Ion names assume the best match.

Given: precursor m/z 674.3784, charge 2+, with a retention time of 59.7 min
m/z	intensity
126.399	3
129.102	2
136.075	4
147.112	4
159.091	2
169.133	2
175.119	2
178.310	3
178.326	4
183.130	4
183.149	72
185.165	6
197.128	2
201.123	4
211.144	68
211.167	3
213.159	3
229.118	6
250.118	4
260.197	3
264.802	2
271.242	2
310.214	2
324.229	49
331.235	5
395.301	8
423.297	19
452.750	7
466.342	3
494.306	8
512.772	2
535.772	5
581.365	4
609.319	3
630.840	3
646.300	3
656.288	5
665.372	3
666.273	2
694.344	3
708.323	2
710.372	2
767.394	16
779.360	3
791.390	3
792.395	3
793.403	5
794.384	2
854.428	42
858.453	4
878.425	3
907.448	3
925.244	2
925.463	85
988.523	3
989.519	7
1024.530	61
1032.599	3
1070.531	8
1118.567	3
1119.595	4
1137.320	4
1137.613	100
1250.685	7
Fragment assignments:
147.112,y1+ +K
260.197,y2+ +L
331.235,y3+ +A
609.319,y5+ +DY
710.372,y6+ +T
767.394,y7+ +G
854.428,y8+ +S
925.463,y9+ +A
1024.530,y10+ +V
512.772,y10++
1137.613,y11+ +L
1250.685,y12+ +I
211.144,b2+ +PI
324.229,b3+ +L
423.297,b4+ +V
581.365,b6+ +AS
129.102,y1-H2O+
907.448,y9-H2O+
1119.595,y11-H2O+
183.149,a2+
395.301,a4+
665.372,precursor-H2O++
185.165,int LV-CO
213.159,int LV
136.075,immonium Y
Top candidate: PILVASGTDYALK [very high, 99%]
Modified residues: none; Theoretical neutral mass: 1346.7446 Da

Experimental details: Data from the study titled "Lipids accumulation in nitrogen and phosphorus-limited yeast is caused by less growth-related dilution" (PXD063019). Organisms in this study: Yarrowia lipolytica and Rhodotorula toruloides. The sample: strain: IFO0880; material: cells; method: label-free data-dependent acquisition, Orbitrap Fusion Lumos. Proteins were digested with trypsin. Fragmentation was carried out by HCD.